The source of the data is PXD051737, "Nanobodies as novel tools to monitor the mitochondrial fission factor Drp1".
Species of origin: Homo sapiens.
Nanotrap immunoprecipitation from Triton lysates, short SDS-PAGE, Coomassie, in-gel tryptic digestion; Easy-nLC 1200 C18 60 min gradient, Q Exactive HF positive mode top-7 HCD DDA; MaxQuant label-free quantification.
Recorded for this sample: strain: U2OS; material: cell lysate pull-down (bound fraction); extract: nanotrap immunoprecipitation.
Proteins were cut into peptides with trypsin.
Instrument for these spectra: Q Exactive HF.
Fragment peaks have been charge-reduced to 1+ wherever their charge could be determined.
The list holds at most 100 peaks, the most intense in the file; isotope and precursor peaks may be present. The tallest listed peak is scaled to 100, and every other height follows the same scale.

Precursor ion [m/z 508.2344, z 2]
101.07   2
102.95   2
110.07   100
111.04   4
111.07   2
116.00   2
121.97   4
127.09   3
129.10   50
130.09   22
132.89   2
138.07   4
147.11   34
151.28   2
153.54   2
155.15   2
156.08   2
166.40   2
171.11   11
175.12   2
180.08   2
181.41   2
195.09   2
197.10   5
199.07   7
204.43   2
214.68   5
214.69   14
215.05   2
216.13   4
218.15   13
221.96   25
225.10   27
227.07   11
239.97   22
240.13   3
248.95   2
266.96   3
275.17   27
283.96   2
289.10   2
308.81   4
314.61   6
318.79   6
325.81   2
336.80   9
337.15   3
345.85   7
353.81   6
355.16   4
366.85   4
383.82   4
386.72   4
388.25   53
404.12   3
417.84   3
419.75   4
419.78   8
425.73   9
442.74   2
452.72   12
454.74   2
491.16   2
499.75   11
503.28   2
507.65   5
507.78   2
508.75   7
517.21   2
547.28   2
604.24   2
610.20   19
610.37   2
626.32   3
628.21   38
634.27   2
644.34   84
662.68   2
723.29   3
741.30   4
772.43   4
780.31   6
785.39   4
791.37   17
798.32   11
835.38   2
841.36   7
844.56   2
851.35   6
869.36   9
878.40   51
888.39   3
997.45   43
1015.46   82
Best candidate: HSC[+57.0215]QDIGAK
Probability: 0.99
Other candidates: nothing close
Elemental formula: C40H66N14O15S | Monoisotopic mass: 1014.4553 Da | Backbone bonds with an ion: 7 of 8 | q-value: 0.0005 | Stretches of unproven order: C3-Q4
Annotation: 101.07 -> immonium Q, 110.07 -> immonium H, 111.07 -> immonium H isotope, 129.10 -> y1-H2O, 130.09 -> y1-NH3, 147.11 -> y1, 171.11 -> int IG, 197.10 -> a2, 218.15 -> y2, 225.10 -> b2, 275.17 -> y3, 289.10 -> int C[+57.0215]Q, 314.61 -> b5++, 388.25 -> y4, 404.12 -> int C[+57.0215]QD, 491.16 -> int SC[+57.0215]QD, 503.28 -> y5, 517.21 -> int C[+57.0215]QDI, 610.20 -> b5-H2O, 628.21 -> b5, 723.29 -> b6-H2O, 741.30 -> b6, 780.31 -> b7-H2O, 791.37 -> y7, 798.32 -> b7, 841.36 -> a8, 851.35 -> b8-H2O, 869.36 -> b8, 878.40 -> y8, 1015.46 -> parent